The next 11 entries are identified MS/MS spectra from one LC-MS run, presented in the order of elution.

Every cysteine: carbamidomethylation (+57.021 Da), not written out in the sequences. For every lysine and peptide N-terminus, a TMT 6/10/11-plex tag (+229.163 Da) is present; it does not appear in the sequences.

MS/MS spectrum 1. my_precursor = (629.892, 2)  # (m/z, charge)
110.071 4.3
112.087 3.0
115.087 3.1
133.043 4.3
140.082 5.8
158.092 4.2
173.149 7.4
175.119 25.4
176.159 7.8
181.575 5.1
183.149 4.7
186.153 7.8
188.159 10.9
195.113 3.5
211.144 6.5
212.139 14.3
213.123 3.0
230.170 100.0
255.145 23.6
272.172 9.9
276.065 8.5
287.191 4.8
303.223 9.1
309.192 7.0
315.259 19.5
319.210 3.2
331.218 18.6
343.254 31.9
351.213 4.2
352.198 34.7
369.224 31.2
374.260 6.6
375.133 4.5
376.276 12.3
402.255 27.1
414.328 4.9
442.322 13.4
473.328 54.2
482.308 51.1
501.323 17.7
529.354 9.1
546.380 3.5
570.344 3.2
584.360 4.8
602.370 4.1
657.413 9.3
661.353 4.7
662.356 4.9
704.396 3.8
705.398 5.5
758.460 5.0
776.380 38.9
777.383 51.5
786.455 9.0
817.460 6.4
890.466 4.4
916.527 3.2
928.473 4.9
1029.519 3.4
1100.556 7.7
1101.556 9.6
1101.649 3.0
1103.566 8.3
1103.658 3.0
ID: LVSQEPK (confidence 99%)
Peak annotations: {"376.276": "y1+", "473.328": "y2+", "602.370": "y3+", "817.460": "y5+", "916.527": "y6+", "343.254": "b1+", "442.322": "b2+", "529.354": "b3+", "657.413": "b4+", "786.455": "b5+", "584.360": "y3-H2O+", "315.259": "a1+", "414.328": "a2+", "758.460": "a5+", "230.170": "whole tag"}
Likely interfering peptide: TAVCDIPPR, charge 2, m/z 629.34; its peaks: y1+ 175.119, y2+ 272.172, y3+ 369.224, b2+ 402.255, y4+ 482.308, b3+ 501.323, b4+ 661.353, b5+ 776.380

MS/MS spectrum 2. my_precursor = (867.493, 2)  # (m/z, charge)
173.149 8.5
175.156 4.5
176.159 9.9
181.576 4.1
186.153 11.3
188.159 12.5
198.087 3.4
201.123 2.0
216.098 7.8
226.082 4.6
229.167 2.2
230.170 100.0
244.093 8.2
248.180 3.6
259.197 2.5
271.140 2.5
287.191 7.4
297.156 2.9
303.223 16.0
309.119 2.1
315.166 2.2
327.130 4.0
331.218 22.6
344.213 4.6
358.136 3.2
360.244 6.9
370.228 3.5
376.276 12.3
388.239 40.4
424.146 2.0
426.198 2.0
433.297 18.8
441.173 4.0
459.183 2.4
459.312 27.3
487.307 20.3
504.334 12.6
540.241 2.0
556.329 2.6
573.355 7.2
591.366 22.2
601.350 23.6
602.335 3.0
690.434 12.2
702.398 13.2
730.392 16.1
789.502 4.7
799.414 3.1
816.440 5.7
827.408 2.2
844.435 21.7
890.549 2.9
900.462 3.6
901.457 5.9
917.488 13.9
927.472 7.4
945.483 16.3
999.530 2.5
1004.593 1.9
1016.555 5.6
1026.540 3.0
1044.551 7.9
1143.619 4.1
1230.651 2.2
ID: TGVNENTVVSAGK (confidence 99%)
Peak annotations: {"376.276": "y1+", "433.297": "y2+", "504.334": "y3+", "591.366": "y4+", "690.434": "y5+", "789.502": "y6+", "890.549": "y7+", "1004.593": "y8+", "331.218": "b1+", "388.239": "b2+", "487.307": "b3+", "601.350": "b4+", "730.392": "b5+", "844.435": "b6+", "945.483": "b7+", "1044.551": "b8+", "1143.619": "b9+", "1230.651": "b10+", "573.355": "y4-H2O+", "370.228": "b2-H2O+", "827.408": "b6-NH3+", "927.472": "b7-H2O+", "1026.540": "b8-H2O+", "303.223": "a1+", "360.244": "a2+", "459.312": "a3+", "702.398": "a5+", "816.440": "a6+", "917.488": "a7+", "1016.555": "a8+", "198.087": "internal-NT-H2O", "201.123": "internal-TV", "216.098": "internal-NT", "226.082": "internal-NE-H2O", "244.093": "internal-NE", "271.140": "internal-GVN", "297.156": "internal-NTV-H2O", "315.166": "internal-NTV", "358.136": "internal-NEN", "459.183": "internal-NENT", "230.170": "whole tag"}

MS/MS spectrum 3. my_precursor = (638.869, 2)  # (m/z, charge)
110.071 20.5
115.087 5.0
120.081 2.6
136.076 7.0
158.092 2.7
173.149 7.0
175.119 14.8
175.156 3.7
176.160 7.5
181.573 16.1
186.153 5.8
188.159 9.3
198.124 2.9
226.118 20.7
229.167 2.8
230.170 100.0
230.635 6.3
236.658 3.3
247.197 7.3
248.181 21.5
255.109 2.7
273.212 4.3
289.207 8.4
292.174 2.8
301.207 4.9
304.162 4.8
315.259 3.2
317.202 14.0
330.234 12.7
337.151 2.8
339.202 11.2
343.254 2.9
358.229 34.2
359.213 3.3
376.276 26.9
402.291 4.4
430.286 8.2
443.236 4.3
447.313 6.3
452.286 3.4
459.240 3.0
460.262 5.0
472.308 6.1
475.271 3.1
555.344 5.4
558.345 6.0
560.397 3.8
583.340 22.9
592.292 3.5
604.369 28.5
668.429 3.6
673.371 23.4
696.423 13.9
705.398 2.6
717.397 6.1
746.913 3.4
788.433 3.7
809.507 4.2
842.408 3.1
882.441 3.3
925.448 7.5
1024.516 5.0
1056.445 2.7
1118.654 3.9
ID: SLQDPMK (confidence 95%)
Peak annotations: {"376.276": "y1+", "604.369": "y3+", "317.202": "b1+", "430.286": "b2+", "558.345": "b3+", "673.371": "b4+", "289.207": "a1+", "402.291": "a2+", "230.170": "whole tag"}
Likely interfering peptide: QPQLIVM(+15.99)GNLDRER, charge 3, m/z 638.69; its peaks: y1+ 175.119, y2+ 304.162, y3+ 460.262, b3+ 583.340, b4+ 696.423, b5+ 809.507

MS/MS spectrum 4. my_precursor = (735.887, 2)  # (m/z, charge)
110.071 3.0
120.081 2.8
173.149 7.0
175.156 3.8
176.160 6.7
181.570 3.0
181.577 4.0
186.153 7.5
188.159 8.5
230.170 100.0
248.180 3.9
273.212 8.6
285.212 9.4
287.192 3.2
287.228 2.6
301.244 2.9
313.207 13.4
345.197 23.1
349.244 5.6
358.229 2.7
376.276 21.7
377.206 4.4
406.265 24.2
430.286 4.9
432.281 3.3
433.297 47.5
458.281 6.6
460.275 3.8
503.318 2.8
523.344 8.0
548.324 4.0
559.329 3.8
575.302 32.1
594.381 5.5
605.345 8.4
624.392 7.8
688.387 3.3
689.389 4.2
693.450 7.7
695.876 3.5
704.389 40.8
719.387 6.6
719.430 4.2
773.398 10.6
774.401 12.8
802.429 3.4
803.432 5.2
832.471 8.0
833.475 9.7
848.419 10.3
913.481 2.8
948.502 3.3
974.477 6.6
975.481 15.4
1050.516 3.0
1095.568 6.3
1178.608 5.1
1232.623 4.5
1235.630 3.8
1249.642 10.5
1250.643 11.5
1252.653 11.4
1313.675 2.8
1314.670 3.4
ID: M(+15.99)FDLNGDGK (confidence 99%)
Peak annotations: {"376.276": "y1+", "433.297": "y2+", "548.324": "y3+", "605.345": "y4+", "719.387": "y5+", "832.471": "y6+", "377.206": "b1+", "460.275": "b2-CH4SO+", "575.302": "b3-CH4SO+", "688.387": "b4-CH4SO+", "802.429": "b5-CH4SO+", "848.419": "b5-H2O+", "974.477": "b7-CH4SO+", "120.081": "imm(F)", "230.170": "whole tag"}

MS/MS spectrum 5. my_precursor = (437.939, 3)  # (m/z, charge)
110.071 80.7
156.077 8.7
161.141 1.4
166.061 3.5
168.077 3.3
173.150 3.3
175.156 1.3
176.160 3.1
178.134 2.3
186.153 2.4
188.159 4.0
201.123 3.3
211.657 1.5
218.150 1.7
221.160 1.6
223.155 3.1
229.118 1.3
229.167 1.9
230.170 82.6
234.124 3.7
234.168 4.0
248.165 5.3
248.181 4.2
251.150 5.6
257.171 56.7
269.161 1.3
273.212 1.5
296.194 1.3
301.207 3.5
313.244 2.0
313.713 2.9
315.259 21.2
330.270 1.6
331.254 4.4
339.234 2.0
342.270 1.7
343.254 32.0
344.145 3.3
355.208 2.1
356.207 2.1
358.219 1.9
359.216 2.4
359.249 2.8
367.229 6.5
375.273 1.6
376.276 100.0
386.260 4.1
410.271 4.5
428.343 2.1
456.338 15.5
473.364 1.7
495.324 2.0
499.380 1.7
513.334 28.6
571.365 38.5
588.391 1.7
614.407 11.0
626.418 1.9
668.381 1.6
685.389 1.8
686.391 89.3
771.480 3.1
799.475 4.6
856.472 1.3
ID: ILDDLHK (confidence 99%)
Peak annotations: {"376.276": "y1+", "513.334": "y2+", "257.171": "y2++", "626.418": "y3+", "313.713": "y3++", "856.472": "y5+", "343.254": "b1+", "456.338": "b2+", "571.365": "b3+", "686.391": "b4+", "799.475": "b5+", "359.249": "y1-NH3+", "495.324": "y2-H2O+", "668.381": "b4-H2O+", "315.259": "a1+", "428.343": "a2+", "771.480": "a5+", "201.123": "internal-LD-CO", "223.155": "internal-LH-CO", "229.118": "internal-LD", "251.150": "internal-LH", "344.145": "internal-LDD", "110.071": "imm(H)", "230.170": "whole tag"}

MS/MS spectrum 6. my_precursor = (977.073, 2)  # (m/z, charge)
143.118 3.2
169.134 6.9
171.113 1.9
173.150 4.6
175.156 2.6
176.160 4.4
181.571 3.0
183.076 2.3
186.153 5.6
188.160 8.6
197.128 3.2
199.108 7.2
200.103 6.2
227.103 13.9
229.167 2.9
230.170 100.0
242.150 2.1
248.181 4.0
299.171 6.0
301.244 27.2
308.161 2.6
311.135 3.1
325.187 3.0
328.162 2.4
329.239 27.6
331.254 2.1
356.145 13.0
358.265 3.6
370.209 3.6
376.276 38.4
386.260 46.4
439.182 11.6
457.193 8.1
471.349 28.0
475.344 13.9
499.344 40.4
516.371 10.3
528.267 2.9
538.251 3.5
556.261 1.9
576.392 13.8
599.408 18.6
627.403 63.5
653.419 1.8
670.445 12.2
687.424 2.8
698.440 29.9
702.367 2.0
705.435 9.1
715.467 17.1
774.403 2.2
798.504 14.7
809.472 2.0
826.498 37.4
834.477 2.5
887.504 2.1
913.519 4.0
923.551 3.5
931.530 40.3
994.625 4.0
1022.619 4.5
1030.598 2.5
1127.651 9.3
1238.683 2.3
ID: VGLQAQPVPEETVK (confidence 99%)
Peak annotations: {"376.276": "y1+", "475.344": "y2+", "576.392": "y3+", "705.435": "y4+", "834.477": "y5+", "931.530": "y6+", "1030.598": "y7+", "1127.651": "y8+", "329.239": "b1+", "386.260": "b2+", "499.344": "b3+", "627.403": "b4+", "698.440": "b5+", "826.498": "b6+", "923.551": "b7+", "1022.619": "b8+", "687.424": "y4-H2O+", "913.519": "y6-H2O+", "1238.683": "y9-NH3+", "809.472": "b6-NH3+", "301.244": "a1+", "358.265": "a2+", "471.349": "a3+", "599.408": "a4+", "670.445": "a5+", "798.504": "a6+", "994.625": "a8+", "143.118": "internal-GL-CO", "169.134": "internal-PV-CO", "171.113": "internal-GL", "197.128": "internal-PV", "199.108": "internal-PE-CO", "200.103": "internal-QA", "227.103": "internal-PE", "242.150": "internal-LQ", "299.171": "internal-GLQ", "325.187": "internal-QPV", "328.162": "internal-QAQ", "356.145": "internal-PEE", "370.209": "internal-GLQA", "457.193": "internal-PEET", "556.261": "internal-PEETV", "230.170": "whole tag"}

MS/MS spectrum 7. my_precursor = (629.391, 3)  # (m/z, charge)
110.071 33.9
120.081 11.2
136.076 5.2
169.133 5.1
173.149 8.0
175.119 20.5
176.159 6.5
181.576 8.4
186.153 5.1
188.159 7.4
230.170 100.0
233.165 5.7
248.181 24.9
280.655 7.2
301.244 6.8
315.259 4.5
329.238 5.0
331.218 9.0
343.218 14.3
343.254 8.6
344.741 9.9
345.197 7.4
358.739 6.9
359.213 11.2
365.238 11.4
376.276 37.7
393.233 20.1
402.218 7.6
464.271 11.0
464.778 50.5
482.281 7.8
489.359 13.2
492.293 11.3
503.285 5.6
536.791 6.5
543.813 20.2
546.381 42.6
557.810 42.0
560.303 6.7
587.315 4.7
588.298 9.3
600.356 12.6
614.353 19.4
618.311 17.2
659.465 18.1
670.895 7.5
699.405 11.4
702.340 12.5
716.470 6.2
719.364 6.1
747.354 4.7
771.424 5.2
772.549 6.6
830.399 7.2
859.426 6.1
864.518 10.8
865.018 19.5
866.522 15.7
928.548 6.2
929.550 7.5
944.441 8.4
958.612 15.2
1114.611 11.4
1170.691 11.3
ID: EKPDGELLGIK (confidence 99%)
Peak annotations: {"376.276": "y1+", "489.359": "y2+", "546.381": "y3+", "659.465": "y4+", "772.549": "y5+", "958.612": "y7+", "1170.691": "y9+", "359.213": "b1+", "716.470": "b2+", "358.739": "b2++", "928.548": "b4+", "464.778": "b4++", "1114.611": "b6+", "557.810": "b6++", "614.353": "b7++", "670.895": "b8++", "699.405": "b9++", "331.218": "a1+", "230.170": "whole tag"}

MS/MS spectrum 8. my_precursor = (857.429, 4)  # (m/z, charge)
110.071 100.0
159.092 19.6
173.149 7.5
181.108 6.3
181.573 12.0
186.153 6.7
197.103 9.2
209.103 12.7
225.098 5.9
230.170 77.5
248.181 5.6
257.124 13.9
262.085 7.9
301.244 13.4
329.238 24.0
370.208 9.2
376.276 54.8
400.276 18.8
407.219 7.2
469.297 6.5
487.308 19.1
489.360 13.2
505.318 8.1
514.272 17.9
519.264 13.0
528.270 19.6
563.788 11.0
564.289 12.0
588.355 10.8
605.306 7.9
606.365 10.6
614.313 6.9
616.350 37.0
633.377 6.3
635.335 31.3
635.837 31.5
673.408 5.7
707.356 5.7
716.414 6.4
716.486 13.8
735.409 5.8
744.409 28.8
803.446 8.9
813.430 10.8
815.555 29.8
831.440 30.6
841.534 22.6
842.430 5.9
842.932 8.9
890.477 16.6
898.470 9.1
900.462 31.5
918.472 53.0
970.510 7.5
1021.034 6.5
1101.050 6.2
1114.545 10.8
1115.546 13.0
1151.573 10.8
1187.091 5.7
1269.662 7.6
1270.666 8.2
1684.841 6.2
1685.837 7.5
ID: VASEQSSHATCTVGVWIDAGSRYETEK (confidence 99%)
Peak annotations: {"376.276": "y1+", "505.318": "y2+", "606.365": "y3+", "735.409": "y4+", "898.470": "y5+", "1269.662": "y9+", "635.335": "y9++", "842.430": "y12++", "329.238": "b1+", "400.276": "b2+", "487.308": "b3+", "616.350": "b4+", "744.409": "b5+", "831.440": "b6+", "918.472": "b7+", "528.270": "b8++", "563.788": "b9++", "614.313": "b10++", "588.355": "y3-H2O+", "469.297": "b3-H2O+", "813.430": "b6-H2O+", "900.462": "b7-H2O+", "519.264": "b8-H2O++", "605.306": "b10-H2O++", "301.244": "a1+", "716.414": "a5+", "803.446": "a6+", "890.477": "a7+", "181.108": "internal-HA-CO", "197.103": "internal-SH-CO", "209.103": "internal-HA", "225.098": "internal-SH", "262.085": "internal-TC", "110.071": "imm(H)", "159.092": "imm(W)", "230.170": "whole tag", "564.289": "b9++ 13C", "635.837": "y9++ 13C", "842.932": "y12++ 13C", "1270.666": "y9+ 13C"}

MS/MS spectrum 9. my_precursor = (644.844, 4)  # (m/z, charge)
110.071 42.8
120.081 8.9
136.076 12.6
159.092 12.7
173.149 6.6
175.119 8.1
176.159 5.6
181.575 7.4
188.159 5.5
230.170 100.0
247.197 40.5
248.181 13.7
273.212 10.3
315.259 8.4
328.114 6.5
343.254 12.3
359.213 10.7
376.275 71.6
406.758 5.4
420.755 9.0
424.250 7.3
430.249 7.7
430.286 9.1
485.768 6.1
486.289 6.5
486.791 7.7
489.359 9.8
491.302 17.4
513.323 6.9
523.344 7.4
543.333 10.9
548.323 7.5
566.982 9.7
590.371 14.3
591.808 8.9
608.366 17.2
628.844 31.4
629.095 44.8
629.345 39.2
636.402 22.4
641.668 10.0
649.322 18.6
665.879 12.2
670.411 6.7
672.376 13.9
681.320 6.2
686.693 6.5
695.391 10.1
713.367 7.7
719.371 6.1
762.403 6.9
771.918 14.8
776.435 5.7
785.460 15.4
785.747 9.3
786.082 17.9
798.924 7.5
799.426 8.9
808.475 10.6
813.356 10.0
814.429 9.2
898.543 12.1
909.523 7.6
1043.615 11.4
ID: LSM(+15.99)WDRPDDLIGRADVDK (confidence 99%)
Peak annotations: {"376.275": "y1+", "491.302": "y2+", "590.371": "y3+", "776.435": "y5+", "608.366": "y9++", "665.879": "y10++", "771.918": "y12++", "566.982": "y13+++", "343.254": "b1+", "430.286": "b2+", "681.320": "b9++", "513.323": "b3-CH4SO+", "814.429": "b5-CH4SO+", "315.259": "a1+", "628.844": "precursor-CH4SO++++", "328.114": "internal-PDD", "159.092": "imm(W)", "230.170": "whole tag", "629.095": "precursor-CH4SO++++ 13C", "629.345": "precursor-CH4SO++++ 13C2"}

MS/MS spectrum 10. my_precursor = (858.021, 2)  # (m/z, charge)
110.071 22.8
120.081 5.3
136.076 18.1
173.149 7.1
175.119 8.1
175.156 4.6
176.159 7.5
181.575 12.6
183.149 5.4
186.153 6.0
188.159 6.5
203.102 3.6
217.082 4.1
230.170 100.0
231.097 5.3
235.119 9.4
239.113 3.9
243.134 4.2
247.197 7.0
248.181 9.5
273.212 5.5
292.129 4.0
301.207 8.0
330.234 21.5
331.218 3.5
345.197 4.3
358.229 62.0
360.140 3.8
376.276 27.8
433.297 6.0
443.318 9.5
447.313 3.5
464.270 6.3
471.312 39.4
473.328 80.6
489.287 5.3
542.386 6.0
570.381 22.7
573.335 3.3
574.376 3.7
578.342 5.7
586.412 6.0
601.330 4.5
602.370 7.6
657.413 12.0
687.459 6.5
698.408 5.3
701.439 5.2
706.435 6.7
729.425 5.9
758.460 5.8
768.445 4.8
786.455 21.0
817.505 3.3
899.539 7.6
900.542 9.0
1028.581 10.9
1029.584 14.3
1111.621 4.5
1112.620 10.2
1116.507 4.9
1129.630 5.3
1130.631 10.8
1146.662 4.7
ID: QLVSELETLPK (confidence 99%)
Peak annotations: {"376.276": "y1+", "473.328": "y2+", "586.412": "y3+", "687.459": "y4+", "573.335": "y8++", "358.229": "b1+", "471.312": "b2+", "570.381": "b3+", "657.413": "b4+", "786.455": "b5+", "899.539": "b6+", "1028.581": "b7+", "1129.630": "b8+", "768.445": "b5-H2O+", "1111.621": "b8-H2O+", "330.234": "a1+", "443.318": "a2+", "542.386": "a3+", "758.460": "a5+", "203.102": "internal-ET-CO", "217.082": "internal-SE", "231.097": "internal-ET", "243.134": "internal-EL", "230.170": "whole tag"}
Likely interfering peptide: TTGIVM(+15.99)DSGDGVTHTVPIYEGYALPHAILR, charge 4, m/z 857.95; its peaks: y1+ 175.119, b3+ 489.287, b4+ 602.370, b5+ 701.439, y6+ 706.435

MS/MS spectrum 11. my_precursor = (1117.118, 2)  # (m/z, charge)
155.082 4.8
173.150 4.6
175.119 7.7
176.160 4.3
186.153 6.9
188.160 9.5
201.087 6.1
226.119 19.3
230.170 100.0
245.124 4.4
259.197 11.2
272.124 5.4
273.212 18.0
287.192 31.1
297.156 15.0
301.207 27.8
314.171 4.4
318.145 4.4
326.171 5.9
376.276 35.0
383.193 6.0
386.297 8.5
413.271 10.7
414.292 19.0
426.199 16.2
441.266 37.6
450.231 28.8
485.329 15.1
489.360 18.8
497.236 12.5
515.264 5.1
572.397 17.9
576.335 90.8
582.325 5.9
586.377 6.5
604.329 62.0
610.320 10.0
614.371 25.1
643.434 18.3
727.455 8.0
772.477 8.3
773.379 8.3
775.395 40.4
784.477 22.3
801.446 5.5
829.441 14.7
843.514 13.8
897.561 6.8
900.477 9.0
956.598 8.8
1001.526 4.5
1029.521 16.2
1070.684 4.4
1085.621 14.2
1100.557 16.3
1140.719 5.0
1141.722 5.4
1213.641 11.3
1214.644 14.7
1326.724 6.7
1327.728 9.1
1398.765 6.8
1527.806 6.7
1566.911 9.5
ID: GPGYPQAEALLAEAM(+15.99)LK (confidence 99%)
Peak annotations: {"376.276": "y1+", "489.360": "y2+", "287.192": "b1+", "441.266": "b3+", "604.329": "b4+", "829.441": "b6+", "900.477": "b7+", "1029.521": "b8+", "1100.557": "b9+", "1213.641": "b10+", "1326.724": "b11+", "572.397": "y3-CH4SO+", "643.434": "y4-CH4SO+", "772.477": "y5-CH4SO+", "843.514": "y6-CH4SO+", "956.598": "y7-CH4SO+", "1140.719": "y9-CH4SO+", "259.197": "a1+", "413.271": "a3+", "576.335": "a4+", "801.446": "a6+", "1001.526": "a8+", "272.124": "internal-AEA", "297.156": "internal-PQA", "314.171": "internal-EAL", "318.145": "internal-PGY", "426.199": "internal-PQAE", "497.236": "internal-PQAEA", "610.320": "internal-PQAEAL", "230.170": "whole tag", "1141.722": "y9-CH4SO+ 13C", "1214.644": "b10+ 13C", "1327.728": "b11+ 13C"}

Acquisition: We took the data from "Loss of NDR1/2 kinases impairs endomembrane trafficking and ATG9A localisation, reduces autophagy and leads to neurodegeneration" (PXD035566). Sample species: Mus musculus. Experimental condition: strain: C57BL/6J background; material: hippocampus; time: postnatal day 20; extract: total proteome (phospho-enrichment flow-through), high-pH reversed-phase fraction; tmt mix: 5 control and 5 Ndr1/2 double knockout hippocampi; fraction: high-pH fraction 4. Cleaved with trypsin. The mass spectrometer used was Orbitrap Eclipse, with HCD as the fragmentation method.